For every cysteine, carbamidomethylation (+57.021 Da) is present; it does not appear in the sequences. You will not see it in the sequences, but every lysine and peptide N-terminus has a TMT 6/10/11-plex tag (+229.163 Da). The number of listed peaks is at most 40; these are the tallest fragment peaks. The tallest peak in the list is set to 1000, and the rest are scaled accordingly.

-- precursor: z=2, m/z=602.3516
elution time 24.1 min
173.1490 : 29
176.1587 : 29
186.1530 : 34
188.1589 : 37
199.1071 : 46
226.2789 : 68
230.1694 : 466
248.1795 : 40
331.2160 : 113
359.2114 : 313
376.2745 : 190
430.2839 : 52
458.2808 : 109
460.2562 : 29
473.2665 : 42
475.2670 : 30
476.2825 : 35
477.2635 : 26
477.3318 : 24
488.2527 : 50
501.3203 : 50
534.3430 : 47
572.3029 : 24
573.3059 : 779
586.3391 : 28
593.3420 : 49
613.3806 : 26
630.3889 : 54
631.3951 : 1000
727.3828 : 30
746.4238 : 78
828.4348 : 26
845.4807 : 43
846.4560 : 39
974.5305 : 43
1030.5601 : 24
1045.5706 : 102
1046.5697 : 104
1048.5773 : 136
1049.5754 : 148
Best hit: EVDPGTK
Match probability: 0.99
Next best: none in contention
Chemical formula: C47[13C]8H92N10[15N]2O17
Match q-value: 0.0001
Protein: LIM domain-containing protein 2 (LIMD2, Q9BT23)
Taxon: Homo sapiens
Measured neutral mass: 1202.689 Da
Order taken from the database: none
Matched peaks: {"376.2745": "y1", "534.3430": "y3", "631.3951": "y4", "746.4238": "y5", "845.4807": "y6", "359.2114": "b1", "458.2808": "b2", "573.3059": "b3", "727.3828": "b5", "828.4348": "b6", "613.3806": "y4-18", "331.2160": "a1", "430.2839": "a2", "593.3420": "prec-18^2+", "230.1694": "whole tag"}

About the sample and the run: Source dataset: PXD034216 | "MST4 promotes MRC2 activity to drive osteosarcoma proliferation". The sample was prepared from Homo sapiens. The sample: strain: SaOS-2; material: osteosarcoma cells; tmt mix: MST4 overexpression and empty vector control, three replicates each. Enzymatic digestion was performed using trypsin. Spectra were acquired by HCD fragmentation; the instrument was Orbitrap Fusion.